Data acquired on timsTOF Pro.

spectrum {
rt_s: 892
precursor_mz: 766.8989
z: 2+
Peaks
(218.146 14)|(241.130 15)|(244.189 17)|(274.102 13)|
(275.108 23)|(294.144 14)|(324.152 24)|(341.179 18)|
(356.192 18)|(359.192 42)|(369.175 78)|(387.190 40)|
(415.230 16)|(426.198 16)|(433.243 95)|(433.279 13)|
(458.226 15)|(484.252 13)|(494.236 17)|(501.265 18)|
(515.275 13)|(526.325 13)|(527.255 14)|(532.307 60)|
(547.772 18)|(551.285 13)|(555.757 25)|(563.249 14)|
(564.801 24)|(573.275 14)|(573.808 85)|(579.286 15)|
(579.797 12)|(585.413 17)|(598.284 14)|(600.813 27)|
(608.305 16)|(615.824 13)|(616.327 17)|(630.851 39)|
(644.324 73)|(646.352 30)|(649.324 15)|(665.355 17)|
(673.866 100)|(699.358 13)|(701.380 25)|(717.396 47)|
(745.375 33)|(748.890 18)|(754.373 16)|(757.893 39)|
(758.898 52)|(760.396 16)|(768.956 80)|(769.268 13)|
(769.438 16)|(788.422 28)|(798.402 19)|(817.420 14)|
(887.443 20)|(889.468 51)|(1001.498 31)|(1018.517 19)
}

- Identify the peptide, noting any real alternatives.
  GESIKETAANVGASAK
Reliability: 0.99

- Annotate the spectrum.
  218.146 [y2], 433.243 [y5], 532.307 [y6], 646.352 [y7], 717.396 [y8], 359.192 [y8^2], 788.422 [y9], 889.468 [y10], 1018.517 [y11], 573.808 [y12^2], 673.866 [y14^2], 274.102 [b3], 387.190 [b4], 515.275 [b5], 644.324 [b6], 745.375 [b7], 887.443 [b9], 1001.498 [b10], 579.286 [b12^2], 415.230 [y5-18], 564.801 [y12-18^2], 665.355 [y14-17^2], 369.175 [b4-18], 798.402 [b8-18], 649.324 [b14-18^2], 616.327 [a6], 757.893 [precursor-18^2], 356.192 [internal-AANV]

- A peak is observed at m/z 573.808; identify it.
  Assignment for m/z 573.808: y12^2, i.e. the last 12 residues (KETAANVGASAK), charge 2+.

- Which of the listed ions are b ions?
  b3, b4, b5, b6, b7, b9, b10 and b12.

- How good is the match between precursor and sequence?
  With a calculated m/z of 766.8994, the error comes to -0.6 ppm.

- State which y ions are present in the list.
  y2, y5, y6, y7, y8, y9, y10, y11, y12 and y14.